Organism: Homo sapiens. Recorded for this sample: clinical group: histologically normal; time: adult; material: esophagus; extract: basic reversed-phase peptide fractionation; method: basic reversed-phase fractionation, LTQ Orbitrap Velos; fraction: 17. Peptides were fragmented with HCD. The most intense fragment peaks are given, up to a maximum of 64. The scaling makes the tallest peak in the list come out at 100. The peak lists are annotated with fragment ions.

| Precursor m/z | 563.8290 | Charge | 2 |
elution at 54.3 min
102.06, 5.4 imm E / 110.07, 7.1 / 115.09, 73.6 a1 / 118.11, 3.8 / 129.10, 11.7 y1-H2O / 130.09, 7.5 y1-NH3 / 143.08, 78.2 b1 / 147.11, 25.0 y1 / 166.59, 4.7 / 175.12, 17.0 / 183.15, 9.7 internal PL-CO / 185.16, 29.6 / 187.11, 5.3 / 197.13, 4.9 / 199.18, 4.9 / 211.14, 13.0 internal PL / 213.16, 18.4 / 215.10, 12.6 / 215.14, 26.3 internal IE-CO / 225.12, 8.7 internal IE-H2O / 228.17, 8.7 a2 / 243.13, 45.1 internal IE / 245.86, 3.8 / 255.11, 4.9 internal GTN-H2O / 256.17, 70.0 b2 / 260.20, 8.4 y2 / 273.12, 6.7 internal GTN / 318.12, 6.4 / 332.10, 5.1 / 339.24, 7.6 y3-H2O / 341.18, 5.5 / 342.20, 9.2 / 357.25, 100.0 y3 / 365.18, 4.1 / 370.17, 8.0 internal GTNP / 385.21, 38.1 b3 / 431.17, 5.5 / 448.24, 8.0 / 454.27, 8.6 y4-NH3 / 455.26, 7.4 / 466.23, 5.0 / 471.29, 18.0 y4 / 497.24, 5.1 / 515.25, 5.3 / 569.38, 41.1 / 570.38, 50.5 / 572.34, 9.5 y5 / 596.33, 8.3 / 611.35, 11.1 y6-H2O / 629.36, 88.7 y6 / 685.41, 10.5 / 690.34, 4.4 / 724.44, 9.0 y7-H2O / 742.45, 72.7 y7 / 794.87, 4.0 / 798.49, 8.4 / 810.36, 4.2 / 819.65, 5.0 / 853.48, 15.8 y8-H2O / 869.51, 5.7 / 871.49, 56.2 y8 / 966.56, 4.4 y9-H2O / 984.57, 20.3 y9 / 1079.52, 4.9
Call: [Carbamyl]-VIELGTNPLK (near certain, 99%)
Formula: C50H87N13O16
Calculated monoisotopic mass: 1125.6394 Da
Mass error: +3.6 ppm
Backbone bonds with an ion: 9 of 9
Protein match: Decorin (DCN, P07585)
Residues: 178-187
Taxon: Homo sapiens
Measured neutral mass: 1125.643 Da
Order not fixed by the main ion series: none